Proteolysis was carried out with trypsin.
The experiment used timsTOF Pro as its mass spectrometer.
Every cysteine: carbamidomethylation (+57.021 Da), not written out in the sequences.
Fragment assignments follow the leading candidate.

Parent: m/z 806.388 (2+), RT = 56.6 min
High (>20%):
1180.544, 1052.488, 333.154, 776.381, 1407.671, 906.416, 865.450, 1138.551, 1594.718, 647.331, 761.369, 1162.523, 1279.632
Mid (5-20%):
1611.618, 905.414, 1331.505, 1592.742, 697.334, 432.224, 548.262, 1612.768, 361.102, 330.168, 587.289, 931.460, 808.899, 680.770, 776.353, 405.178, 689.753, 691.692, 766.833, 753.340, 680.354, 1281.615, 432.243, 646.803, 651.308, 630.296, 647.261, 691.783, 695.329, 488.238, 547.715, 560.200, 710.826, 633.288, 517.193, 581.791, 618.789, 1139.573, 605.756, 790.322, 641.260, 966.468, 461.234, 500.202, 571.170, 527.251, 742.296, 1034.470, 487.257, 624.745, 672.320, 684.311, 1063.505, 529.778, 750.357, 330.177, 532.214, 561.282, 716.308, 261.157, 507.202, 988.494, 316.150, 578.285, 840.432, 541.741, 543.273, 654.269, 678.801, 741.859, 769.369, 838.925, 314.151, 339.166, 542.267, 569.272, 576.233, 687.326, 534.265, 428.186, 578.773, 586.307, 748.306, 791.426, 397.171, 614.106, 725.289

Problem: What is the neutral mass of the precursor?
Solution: M = (m/z − 1.00728) × 2 = 1610.761 Da.

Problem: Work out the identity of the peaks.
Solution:
- 261.157: y(2) +NK
- 461.234: y(4) +EA
- 548.262: y(5) +S
- 647.331: y(6) +V
- 776.381: y(7) +E
- 905.414: y(8) +E
- 1052.488: y(9) +F
- 1180.544: y(10) +Q
- 1279.632: y(11) +V
- 1407.671: y(12) +Q
- 333.154: b(3) +GFQ
- 432.224: b(4) +V
- 1034.470: y(9)-H2O
- 1162.523: y(10)-H2O
- 695.329: y(12)-H2O++
- 769.369: y(13)-NH3++
- 542.267: b(5)-H2O
- 316.150: EVS internal
- 405.178: QFE internal

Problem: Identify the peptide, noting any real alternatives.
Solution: GFQVQFEEVSEANK - firm, 99%

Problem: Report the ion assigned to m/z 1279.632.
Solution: The peak at m/z 1279.632 is assigned to y(11), which represents the last 11 residues (VQFEEVSEANK), charge 1+.

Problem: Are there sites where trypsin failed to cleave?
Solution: No missed sites.